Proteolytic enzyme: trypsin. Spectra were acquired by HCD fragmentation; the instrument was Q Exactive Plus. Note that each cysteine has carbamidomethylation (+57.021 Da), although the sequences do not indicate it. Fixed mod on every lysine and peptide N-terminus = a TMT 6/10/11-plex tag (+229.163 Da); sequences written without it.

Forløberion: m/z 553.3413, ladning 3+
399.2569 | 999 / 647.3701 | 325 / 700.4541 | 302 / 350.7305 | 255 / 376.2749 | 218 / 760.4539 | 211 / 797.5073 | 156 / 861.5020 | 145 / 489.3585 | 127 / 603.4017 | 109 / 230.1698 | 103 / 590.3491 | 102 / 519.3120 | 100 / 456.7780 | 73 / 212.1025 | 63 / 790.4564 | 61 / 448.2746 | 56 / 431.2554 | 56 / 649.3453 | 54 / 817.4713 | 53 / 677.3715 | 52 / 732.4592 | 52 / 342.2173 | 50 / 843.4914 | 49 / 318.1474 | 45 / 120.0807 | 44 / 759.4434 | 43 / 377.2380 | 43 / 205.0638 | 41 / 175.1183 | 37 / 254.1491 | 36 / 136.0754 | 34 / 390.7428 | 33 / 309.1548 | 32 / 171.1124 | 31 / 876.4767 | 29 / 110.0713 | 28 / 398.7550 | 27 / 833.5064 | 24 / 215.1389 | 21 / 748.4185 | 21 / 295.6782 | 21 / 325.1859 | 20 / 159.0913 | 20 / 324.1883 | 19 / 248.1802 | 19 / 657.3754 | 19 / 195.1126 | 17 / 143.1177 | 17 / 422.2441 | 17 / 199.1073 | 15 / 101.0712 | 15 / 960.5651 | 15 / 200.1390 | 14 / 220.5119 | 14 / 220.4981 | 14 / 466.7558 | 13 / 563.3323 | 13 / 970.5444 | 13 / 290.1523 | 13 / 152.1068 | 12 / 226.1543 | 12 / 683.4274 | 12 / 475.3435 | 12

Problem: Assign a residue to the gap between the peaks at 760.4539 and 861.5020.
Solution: The distance between the peaks is 101.0481, which fits the residue mass of threonine (T), 101.0477.

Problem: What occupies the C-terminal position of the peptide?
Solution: Lysine, K.

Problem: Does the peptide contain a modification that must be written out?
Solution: No, nothing to report.

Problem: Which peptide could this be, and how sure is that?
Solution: FAAAGLTPPNLK
How sure: firm
Also possible: n/a

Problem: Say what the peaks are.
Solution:
Imm-F	120.0807
int GL-28	143.1177
int GL	171.1124
int PP	195.1126
int TP	199.1073
int PN	212.1025
int LT	215.1389
whole tag	230.1698
int PPN	309.1548
int PNL	325.1859
y4-17^2	342.2173
y4^2	350.7305
y1	376.2749
b1	377.2380
y5-17^2	390.7428
y5^2	399.2569
b2	448.2746
y2	489.3585
b3	519.3120
b4	590.3491
y3	603.4017
b5	647.3701
y4-17	683.4274
y4	700.4541
a6	732.4592
b6	760.4539
y5	797.5073
a7	833.5064
b7-18	843.4914
b7	861.5020

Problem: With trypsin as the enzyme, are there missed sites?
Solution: It has none.